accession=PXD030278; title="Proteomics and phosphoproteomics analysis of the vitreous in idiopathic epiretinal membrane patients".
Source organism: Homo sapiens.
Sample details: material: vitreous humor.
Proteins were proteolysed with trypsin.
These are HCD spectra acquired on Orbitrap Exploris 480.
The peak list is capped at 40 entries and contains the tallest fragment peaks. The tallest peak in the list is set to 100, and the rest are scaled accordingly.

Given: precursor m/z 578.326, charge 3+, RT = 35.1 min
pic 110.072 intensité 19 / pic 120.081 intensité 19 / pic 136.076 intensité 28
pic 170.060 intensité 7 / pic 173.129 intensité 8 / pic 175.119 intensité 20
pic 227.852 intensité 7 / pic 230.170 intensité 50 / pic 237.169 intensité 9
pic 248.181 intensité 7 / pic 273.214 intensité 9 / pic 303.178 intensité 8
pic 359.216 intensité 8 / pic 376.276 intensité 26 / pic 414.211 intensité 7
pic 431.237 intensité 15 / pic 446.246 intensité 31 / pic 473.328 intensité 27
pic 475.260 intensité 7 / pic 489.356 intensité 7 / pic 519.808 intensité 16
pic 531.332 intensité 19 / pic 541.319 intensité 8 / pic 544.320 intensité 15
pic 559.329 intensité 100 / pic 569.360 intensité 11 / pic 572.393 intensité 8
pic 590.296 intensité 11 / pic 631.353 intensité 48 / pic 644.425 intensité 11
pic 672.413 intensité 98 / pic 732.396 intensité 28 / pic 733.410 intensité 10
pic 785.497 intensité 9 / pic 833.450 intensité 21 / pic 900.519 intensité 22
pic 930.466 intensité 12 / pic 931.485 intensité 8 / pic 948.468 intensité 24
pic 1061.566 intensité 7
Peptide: (tmt)-ESLLLDTTSLQQR (99%)
Calculated mass: 1731.9570 Da; Residues the ladder does not order: none
Peak identities:
175.119,y1
303.178,y2
431.237,y3
544.320,y4
631.353,y5
732.396,y6
833.450,y7
948.468,y8
1061.566,y9
359.216,b1
446.246,b2
559.329,b3
672.413,b4
785.497,b5
900.519,b6
414.211,y3-NH3
930.466,y8-H2O
541.319,b3-H2O
531.332,a3
230.170,whole tag